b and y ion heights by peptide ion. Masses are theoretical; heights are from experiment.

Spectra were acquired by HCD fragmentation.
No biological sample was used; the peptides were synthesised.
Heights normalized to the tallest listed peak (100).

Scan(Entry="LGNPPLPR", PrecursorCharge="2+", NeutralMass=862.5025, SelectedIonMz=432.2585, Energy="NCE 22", mass=np.array([171.11,241.66,272.17,285.16,290.18,347.21,382.21,482.31,579.36,592.35,693.40,750.43]), y=np.array([11,4,7,37,100,31,4,40,98,1,7,21]), label=["b_2","y_4^2","y_2","b_3","y_5^2","y_6^2","b_4","y_4","y_5","b_6","y_6","y_7"])

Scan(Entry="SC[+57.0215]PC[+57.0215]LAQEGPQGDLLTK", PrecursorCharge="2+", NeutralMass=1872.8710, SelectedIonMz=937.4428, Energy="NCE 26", mass=np.array([147.11,248.07,248.16,361.24,474.33,505.15,589.36,618.24,646.38,689.27,813.91,817.33,871.49,893.93,928.51,946.38,1003.40,1057.55,1185.61,1256.65,1369.73,1529.76,1626.82]), y=np.array([2,9,7,4,4,4,1,6,5,5,100,3,8,2,21,5,1,12,9,16,5,1,8]), label=["y_1","b_2","y_2","y_3","y_4","b_4","y_5","b_5","y_6","b_6","y_15^2","b_7","y_8","y_16^2","y_9","b_8","b_9","y_10","y_11","y_12","y_13","y_14","y_15"])

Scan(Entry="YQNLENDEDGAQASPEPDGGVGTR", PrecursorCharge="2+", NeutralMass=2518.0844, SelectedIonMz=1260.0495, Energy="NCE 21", mass=np.array([175.12,276.17,292.13,333.19,406.17,432.26,489.28,519.26,546.30,648.30,661.33,758.38,762.34,877.37,887.42,984.47,1006.41,1057.47,1071.51,1114.49,1121.44,1142.54,1178.46,1249.50,1270.60,1341.64,1377.56,1398.66,1448.59,1513.69,1535.62,1642.73,1757.76,1761.72,1871.80,1973.80]), y=np.array([7,3,5,29,7,4,4,9,26,12,1,67,5,8,3,100,6,2,71,17,18,32,4,14,22,3,12,15,25,6,24,5,4,13,6,4]), label=["y_1","y_2","b_2","y_3","b_3","y_4","y_5","b_4","y_6","b_5","y_7","y_8","b_6","b_7","y_9","y_10","b_8","y_21^2","y_11","y_22^2","b_9","y_12","b_10","b_11","y_13","y_14","b_12","y_15","b_13","y_16","b_14","y_17","y_18","b_16","y_19","b_18"])